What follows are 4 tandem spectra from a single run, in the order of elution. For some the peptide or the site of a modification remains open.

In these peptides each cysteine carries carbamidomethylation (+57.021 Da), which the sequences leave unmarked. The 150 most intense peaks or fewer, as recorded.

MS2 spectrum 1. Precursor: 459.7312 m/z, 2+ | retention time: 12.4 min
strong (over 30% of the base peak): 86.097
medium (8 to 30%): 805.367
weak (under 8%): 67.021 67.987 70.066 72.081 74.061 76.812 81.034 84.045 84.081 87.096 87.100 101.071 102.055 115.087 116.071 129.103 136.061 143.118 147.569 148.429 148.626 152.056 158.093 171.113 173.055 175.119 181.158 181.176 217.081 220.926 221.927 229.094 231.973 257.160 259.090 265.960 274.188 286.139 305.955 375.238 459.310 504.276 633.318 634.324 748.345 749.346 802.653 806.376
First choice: unassigned

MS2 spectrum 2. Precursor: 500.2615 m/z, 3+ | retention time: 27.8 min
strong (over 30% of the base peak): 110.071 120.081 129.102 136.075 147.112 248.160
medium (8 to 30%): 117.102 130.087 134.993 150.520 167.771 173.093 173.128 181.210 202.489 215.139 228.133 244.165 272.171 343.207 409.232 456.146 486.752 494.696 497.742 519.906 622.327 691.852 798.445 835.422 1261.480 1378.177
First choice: VQELGHGCSALVTK
Confidence: 90%
Other contenders: none found
What each peak is:
110.071: imm. H
129.102: y1-H2O
130.087: y1-NH3
147.112: y1
228.133: b2
248.160: y2
486.752: y9^2+
835.422: y8

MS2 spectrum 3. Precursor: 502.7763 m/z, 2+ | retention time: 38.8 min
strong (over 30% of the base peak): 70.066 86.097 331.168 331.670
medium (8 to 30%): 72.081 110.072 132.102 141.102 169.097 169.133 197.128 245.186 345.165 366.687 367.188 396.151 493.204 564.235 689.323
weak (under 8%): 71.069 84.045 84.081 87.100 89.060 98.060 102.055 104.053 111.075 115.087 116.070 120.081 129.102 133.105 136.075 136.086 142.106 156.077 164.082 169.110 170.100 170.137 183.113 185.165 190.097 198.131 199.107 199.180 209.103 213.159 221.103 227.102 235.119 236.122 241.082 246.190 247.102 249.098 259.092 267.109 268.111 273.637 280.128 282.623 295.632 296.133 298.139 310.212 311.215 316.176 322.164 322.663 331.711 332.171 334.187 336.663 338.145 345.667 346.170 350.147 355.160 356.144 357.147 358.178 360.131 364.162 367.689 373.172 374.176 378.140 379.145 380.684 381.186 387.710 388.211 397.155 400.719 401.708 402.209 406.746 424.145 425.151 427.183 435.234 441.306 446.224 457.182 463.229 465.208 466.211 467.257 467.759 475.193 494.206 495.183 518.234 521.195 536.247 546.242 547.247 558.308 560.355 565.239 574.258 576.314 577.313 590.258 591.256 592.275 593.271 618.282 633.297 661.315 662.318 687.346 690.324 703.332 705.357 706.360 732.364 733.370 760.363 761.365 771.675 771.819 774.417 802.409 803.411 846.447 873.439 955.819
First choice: not identified

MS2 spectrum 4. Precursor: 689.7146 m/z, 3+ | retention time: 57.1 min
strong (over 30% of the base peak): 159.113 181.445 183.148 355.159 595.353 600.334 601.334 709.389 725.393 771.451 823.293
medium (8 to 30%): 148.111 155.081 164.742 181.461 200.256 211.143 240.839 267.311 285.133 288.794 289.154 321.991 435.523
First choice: GAGKAPLNVQFSSPLPGEAVK
Confidence: 50%
Other contenders: something else (prob. 50%)
What each peak is:
159.113: y3^2+
355.159: PGEA internal
595.353: b7
600.334: y6
601.334: y6 M+1
709.389: b8
725.393: b15-H2O^2+

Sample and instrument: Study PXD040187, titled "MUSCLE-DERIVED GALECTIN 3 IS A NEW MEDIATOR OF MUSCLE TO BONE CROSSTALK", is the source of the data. The origin of the sample is Mus musculus. Protease for the digest: trypsin. MS/MS acquired on Q Exactive.